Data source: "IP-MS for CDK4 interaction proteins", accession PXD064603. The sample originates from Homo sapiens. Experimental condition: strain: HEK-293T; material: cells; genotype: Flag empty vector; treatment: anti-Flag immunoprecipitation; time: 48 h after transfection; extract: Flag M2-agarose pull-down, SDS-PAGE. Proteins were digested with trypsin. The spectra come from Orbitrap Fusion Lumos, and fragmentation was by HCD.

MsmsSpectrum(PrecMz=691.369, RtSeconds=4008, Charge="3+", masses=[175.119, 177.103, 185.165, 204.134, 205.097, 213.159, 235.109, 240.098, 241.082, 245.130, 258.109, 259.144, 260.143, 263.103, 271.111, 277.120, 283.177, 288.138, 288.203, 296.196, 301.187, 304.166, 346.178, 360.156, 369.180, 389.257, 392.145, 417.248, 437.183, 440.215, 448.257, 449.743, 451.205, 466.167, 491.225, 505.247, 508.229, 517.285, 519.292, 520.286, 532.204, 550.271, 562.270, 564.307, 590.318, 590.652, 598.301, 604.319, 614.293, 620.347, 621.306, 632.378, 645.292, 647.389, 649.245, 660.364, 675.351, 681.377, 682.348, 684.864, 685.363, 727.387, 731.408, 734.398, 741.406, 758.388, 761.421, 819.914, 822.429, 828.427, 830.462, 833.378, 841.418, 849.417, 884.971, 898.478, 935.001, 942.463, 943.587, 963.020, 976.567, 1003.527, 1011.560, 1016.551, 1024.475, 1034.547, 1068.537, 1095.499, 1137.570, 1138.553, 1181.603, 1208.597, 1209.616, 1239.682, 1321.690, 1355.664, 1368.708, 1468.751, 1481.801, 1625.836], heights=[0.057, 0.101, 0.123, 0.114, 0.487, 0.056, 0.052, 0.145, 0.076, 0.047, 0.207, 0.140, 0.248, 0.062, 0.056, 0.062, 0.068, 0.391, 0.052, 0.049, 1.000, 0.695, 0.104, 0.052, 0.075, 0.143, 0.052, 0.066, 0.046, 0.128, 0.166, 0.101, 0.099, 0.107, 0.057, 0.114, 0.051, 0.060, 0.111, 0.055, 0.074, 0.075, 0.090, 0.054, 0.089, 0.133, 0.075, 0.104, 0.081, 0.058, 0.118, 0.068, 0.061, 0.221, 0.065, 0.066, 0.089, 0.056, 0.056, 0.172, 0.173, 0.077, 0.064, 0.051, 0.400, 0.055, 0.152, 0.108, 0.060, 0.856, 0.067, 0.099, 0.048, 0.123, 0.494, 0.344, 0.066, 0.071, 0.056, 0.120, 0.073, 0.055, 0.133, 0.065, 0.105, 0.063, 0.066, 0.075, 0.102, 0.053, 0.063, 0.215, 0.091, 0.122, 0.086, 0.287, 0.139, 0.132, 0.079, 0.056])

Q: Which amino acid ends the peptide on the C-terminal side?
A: The residue is lysine (K).

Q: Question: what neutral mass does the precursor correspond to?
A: In daltons, 2071.085, from (m/z − 1.00728) × 3.

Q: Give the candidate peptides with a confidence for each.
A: FGVIC(+71.04)LEDLIHEIAFPGK
ID confidence: 90%

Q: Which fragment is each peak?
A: 177.103 a2; 185.165 int(VI-CO); 204.134 y2; 205.097 b2; 213.159 int(VI); 245.130 int(FP); 260.143 int(IC(+71.04)-CO); 283.177 y3-H2O; 288.138 int(IC(+71.04)); 301.187 y3; 304.166 b3; 389.257 a4; 417.248 b4; 448.257 y4; 449.743 y8(2+); 519.292 y5; 590.318 y15(3+); 590.652 y15(3+) isotope; 620.347 y11(2+); 632.378 y6; 684.864 y12(2+); 685.363 prec-H2O(3+); 741.406 y13(2+); 761.421 y7; 819.914 y14-NH3(2+); 828.427 y14(2+); 884.971 y15(2+); 898.478 y8; 963.020 y17(2+); 1011.560 y9; 1239.682 y11; 1368.708 y12; 1481.801 y13